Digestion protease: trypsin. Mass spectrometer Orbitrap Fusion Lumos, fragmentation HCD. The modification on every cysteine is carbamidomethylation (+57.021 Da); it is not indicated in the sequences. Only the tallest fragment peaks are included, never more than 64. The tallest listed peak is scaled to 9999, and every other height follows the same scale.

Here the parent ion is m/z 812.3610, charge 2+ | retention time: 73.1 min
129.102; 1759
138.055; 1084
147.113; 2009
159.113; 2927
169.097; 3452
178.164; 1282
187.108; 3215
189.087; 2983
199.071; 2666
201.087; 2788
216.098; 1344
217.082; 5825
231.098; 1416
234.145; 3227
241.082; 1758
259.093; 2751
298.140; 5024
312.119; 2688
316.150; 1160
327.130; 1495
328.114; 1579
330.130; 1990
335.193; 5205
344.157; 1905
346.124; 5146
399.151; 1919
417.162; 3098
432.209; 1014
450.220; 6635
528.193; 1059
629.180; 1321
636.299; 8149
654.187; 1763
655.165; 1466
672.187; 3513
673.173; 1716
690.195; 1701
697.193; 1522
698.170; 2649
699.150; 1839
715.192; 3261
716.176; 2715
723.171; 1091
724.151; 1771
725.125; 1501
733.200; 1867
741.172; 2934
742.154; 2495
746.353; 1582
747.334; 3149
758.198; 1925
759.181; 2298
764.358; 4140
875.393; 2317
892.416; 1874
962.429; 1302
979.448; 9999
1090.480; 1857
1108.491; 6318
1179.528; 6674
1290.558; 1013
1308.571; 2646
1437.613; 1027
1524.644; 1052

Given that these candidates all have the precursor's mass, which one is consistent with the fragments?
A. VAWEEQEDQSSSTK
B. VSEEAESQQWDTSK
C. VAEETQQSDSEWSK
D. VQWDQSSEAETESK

Best fit: B

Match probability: 0.99
Assigned peaks:
147.113: y1
234.145: y2
335.193: y3
450.220: y4
636.299: y5
764.358: y6
892.416: y7
979.448: y8
1108.491: y9
1179.528: y10
1308.571: y11
1437.613: y12
1524.644: y13
187.108: b2
316.150: b3
129.102: y1-H2O
432.209: y4-H2O
746.353: y6-H2O
747.334: y6-NH3
875.393: y7-NH3
962.429: y8-NH3
1090.480: y9-H2O
1290.558: y11-H2O
169.097: b2-H2O
298.140: b3-H2O
159.113: a2
189.087: internal TS
199.071: internal SE-H2O
201.087: internal EA
216.098: internal SQ
217.082: internal SE
231.098: internal EE-CO
241.082: internal EE-H2O
259.093: internal EE
312.119: internal EEA-H2O
328.114: internal SEE-H2O
330.130: internal EEA
344.157: internal SQQ
346.124: internal SEE
417.162: internal SEEA